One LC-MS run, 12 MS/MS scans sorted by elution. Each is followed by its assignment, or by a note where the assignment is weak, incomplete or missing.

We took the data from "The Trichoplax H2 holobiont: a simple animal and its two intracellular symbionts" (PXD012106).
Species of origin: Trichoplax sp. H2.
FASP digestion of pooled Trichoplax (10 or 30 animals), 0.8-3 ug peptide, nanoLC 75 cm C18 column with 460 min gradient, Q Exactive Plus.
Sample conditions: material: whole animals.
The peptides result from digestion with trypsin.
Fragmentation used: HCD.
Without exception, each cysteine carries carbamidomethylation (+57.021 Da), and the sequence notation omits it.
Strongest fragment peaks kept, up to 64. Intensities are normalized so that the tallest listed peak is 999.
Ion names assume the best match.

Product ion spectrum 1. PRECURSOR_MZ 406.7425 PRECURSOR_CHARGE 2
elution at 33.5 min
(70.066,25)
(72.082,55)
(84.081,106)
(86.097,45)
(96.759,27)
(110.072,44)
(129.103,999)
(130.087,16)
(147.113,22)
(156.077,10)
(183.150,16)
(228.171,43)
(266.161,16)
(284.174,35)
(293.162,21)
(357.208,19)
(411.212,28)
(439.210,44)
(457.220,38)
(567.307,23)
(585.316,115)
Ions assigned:
- 147.113: y1
- 284.174: y2
- 585.316: y5
- 293.162: y5^2
- 357.208: y6^2
- 228.171: b2
- 129.103: y1-H2O
- 130.087: y1-NH3
- 266.161: y2-H2O
- 439.210: internal PGFH
- 70.066: immonium P
- 72.082: immonium V
- 84.081: immonium K-NH3
- 110.072: immonium H
Proposed peptide: VKPGFHK
Confidence: moderate

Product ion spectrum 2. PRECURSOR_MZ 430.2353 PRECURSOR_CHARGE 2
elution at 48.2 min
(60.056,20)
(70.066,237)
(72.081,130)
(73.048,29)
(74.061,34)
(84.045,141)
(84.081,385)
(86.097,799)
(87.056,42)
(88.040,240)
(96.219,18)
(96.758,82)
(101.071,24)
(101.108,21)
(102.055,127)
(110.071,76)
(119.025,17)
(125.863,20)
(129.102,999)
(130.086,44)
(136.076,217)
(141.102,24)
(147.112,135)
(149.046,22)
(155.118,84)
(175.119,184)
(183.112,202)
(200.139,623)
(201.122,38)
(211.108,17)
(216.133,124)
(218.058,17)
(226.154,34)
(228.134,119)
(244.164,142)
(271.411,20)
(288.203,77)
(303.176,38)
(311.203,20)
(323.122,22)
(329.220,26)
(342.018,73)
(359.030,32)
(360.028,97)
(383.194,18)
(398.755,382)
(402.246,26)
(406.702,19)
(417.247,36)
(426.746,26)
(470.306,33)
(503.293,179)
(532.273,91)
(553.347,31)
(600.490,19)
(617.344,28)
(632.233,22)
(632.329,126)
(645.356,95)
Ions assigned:
- 175.119: y1
- 303.176: y2
- 402.246: y3
- 503.293: y4
- 228.134: b2
- 211.108: b2-NH3
- 87.056: a1
- 200.139: a2
- 72.081: immonium V
- 74.061: immonium T
- 84.045: immonium E-H2O
- 86.097: immonium L/I
- 101.071: immonium Q
- 102.055: immonium E
Proposed peptide: NLETVQR
Confidence: low

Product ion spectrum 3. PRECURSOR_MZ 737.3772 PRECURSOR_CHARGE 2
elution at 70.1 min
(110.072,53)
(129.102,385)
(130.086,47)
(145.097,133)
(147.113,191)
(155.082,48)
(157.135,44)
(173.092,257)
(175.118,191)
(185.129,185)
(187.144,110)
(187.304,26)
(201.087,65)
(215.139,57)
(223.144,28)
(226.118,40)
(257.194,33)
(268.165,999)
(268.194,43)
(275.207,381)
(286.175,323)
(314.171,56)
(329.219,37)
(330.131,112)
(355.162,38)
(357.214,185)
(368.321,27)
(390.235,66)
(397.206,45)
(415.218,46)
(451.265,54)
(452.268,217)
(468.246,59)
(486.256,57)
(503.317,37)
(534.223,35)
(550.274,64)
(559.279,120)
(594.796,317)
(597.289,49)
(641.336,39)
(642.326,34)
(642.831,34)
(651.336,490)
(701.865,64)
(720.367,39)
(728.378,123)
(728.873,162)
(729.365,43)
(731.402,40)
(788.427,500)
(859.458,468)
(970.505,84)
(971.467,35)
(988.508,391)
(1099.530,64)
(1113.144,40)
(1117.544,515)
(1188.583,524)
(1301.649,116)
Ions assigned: -
Proposed peptide: unknown

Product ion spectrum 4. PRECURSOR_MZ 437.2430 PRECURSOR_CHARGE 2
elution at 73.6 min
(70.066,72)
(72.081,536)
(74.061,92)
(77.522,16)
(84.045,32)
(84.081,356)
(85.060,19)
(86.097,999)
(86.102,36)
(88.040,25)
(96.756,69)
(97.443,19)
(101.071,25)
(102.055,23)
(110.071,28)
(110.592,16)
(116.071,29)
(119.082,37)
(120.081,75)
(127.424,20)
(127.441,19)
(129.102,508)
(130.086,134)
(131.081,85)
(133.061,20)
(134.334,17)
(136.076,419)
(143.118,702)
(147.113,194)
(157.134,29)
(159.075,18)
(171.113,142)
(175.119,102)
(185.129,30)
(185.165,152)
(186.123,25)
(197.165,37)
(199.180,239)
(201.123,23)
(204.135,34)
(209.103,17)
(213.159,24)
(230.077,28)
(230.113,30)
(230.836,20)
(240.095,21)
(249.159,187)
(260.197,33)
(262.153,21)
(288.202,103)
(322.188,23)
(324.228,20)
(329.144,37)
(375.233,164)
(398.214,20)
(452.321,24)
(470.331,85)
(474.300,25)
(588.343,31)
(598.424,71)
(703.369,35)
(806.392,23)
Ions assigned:
- 175.119: y1
- 262.153: y2
- 375.233: y3
- 474.300: y4
- 588.343: y5
- 703.369: y6
- 171.113: b2
- 143.118: a2
- 185.165: internal VL-CO
- 201.123: internal LS
- 213.159: internal VL
- 230.077: internal DN
- 329.144: internal VDN
- 72.081: immonium V
- 86.097: immonium L/I
- 88.040: immonium D
Proposed peptide: AVDNVLSR
Confidence: moderate

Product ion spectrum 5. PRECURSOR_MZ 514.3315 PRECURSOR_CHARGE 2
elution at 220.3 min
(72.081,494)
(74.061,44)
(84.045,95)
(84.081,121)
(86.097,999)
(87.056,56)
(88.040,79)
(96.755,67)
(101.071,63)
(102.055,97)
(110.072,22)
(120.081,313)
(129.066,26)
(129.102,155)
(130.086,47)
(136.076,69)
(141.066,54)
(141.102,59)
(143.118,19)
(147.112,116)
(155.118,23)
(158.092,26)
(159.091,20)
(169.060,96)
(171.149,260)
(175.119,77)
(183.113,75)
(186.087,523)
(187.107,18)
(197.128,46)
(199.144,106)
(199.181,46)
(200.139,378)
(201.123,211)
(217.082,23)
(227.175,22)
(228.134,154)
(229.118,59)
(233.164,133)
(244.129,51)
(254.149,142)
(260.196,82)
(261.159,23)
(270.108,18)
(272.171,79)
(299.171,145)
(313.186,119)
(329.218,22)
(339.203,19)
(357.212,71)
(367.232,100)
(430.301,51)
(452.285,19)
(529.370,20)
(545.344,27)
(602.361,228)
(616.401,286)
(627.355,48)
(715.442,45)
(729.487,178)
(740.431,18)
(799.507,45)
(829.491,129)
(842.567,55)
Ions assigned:
- 147.112: y1
- 260.196: y2
- 430.301: y4
- 529.370: y5
- 616.401: y6
- 729.487: y7
- 842.567: y8
- 186.087: b2
- 299.171: b3
- 129.102: y1-H2O
- 130.086: y1-NH3
- 169.060: b2-NH3
- 158.092: a2
- 183.113: internal LS-H2O
- 187.107: internal SV
- 199.181: internal LL-CO
- 200.139: internal NL-CO
- 201.123: internal LS
- 227.175: internal LL
- 228.134: internal NL
- 244.129: internal SVG
- 357.212: internal LSVG
- 72.081: immonium V
- 84.081: immonium K-NH3
- 86.097: immonium L/I
- 87.056: immonium N
Proposed peptide: ANLLSVGLIK
Confidence: high

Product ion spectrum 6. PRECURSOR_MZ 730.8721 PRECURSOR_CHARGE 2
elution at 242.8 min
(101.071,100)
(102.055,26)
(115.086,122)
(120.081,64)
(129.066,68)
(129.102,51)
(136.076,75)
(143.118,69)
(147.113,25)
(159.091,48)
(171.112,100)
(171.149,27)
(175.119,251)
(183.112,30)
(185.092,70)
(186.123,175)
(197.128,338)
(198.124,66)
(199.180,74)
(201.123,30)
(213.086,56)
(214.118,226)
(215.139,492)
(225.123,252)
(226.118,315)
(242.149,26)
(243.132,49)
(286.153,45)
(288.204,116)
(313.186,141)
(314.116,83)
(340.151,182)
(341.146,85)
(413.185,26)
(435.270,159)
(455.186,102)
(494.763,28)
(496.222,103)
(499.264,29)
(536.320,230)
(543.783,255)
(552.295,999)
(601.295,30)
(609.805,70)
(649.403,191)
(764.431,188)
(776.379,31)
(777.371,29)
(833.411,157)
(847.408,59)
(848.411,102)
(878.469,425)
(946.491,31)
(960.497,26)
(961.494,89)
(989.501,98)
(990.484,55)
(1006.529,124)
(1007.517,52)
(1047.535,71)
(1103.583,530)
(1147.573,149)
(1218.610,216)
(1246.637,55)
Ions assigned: -
Proposed peptide: unassigned

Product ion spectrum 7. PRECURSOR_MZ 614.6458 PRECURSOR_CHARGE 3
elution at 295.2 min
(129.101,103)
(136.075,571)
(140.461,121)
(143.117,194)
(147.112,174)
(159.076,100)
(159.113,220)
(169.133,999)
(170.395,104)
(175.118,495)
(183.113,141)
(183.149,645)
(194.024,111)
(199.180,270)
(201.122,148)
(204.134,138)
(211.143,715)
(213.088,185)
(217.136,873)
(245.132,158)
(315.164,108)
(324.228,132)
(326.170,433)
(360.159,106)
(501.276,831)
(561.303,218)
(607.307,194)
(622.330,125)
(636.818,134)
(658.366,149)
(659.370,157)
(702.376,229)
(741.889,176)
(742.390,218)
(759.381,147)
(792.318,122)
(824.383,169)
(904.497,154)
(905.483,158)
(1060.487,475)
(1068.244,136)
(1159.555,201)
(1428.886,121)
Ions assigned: -
Proposed peptide: none found

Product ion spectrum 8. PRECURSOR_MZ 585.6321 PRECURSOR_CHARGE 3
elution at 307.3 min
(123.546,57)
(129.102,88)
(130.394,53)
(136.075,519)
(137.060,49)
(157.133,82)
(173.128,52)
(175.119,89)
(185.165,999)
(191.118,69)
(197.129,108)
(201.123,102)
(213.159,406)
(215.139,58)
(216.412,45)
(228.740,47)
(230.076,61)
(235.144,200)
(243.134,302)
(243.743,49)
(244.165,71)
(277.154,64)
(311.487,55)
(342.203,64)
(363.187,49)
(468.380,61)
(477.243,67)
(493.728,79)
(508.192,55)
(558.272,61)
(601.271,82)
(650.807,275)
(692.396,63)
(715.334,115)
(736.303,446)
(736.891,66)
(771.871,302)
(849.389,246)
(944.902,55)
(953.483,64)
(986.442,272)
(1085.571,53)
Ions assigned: -
Proposed peptide: unidentified

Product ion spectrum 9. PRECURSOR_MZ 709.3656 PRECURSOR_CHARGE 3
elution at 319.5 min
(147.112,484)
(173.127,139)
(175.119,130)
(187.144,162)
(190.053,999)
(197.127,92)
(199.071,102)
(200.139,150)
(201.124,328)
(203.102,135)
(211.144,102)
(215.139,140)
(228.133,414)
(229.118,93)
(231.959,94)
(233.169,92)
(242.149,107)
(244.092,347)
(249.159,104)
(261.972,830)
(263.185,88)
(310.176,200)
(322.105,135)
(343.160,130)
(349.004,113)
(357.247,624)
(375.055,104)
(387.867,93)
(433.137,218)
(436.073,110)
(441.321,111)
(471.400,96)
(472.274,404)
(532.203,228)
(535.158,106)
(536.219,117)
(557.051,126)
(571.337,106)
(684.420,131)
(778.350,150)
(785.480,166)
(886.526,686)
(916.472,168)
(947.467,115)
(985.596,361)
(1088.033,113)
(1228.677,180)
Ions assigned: -
Proposed peptide: no confident match

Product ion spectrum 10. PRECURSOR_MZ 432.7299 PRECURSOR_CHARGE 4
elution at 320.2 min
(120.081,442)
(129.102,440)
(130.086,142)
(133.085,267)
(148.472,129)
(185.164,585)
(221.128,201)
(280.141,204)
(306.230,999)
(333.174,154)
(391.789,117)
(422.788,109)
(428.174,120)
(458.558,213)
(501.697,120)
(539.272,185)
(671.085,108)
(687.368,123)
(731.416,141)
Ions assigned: -
Proposed peptide: not identified

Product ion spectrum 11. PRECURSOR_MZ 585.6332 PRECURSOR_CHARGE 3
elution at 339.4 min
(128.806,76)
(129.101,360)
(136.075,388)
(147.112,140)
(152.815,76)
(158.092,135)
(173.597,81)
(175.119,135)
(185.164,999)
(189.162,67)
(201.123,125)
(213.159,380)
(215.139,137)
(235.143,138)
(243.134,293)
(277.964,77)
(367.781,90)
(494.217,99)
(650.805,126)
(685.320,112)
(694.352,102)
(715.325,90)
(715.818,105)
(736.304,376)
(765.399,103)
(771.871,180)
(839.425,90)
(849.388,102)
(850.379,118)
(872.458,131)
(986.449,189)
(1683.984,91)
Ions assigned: -
Proposed peptide: no reliable match

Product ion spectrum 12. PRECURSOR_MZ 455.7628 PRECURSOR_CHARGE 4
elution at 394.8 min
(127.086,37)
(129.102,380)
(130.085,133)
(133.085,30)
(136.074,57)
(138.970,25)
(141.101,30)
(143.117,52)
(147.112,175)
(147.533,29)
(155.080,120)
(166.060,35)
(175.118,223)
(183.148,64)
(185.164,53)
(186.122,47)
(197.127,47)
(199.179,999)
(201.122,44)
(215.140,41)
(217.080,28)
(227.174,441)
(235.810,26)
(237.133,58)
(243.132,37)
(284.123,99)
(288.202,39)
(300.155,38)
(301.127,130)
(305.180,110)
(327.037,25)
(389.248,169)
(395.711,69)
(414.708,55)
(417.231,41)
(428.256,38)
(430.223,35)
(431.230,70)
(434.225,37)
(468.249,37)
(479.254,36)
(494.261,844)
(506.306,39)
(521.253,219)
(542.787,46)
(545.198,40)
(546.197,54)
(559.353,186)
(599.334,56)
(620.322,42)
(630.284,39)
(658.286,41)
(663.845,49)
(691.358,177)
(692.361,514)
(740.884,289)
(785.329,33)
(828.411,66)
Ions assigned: -
Proposed peptide: unidentified